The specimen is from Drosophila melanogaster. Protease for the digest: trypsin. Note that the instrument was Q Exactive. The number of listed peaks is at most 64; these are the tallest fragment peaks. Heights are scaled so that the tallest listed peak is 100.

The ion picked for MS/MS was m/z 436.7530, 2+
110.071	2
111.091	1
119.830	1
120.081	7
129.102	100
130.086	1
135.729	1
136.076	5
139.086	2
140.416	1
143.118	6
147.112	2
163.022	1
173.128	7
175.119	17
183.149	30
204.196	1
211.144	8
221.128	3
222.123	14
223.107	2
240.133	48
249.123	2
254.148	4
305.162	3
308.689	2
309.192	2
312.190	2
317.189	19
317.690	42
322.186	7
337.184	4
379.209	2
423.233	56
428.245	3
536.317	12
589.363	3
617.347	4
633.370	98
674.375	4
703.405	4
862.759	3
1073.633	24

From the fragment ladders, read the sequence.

With m/z 436.7530 and charge 2+, the precursor has a neutral mass of 871.491 Da.

y series, read from the C-terminus, starting from water plus a proton (19.018):
y1 175.119: +156.101 = R
y2 322.186: +147.067 = F
y3 423.233: +101.047 = T
y4 536.317: +113.084 = L/I
y5 633.370: +97.053 = P
The last y ion falls 239.13 short of MH+, which corresponds to an unresolved gap

b ladder, starting at 1.007 for a proton, read from the N-terminus:
b 240.133: +239.126 = an unresolved gap
b 337.184: +97.051 = P

Putting the steps together: <239.126>PLTFR. This is not a full sequence. Any L could be I.

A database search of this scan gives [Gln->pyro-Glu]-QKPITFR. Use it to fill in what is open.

239.126: [Gln->pyro-Glu]-QK, 239.127 by calculation
Total: 871.492 Da calculated, 871.491 Da from the precursor.

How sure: secure, 99%
Identified fragments:
ion	m/z
Imm-F	120.081
y1	175.119
internal PI-CO	183.149
internal PI	211.144
internal TF-CO	221.128
b2-H2O	222.123
b2-NH3	223.107
b2	240.133
internal TF	249.123
y2-NH3	305.162
a3	309.192
internal PIT	312.190
y5++	317.189
y2	322.186
b3	337.184
y3	423.233
y4	536.317
y5	633.370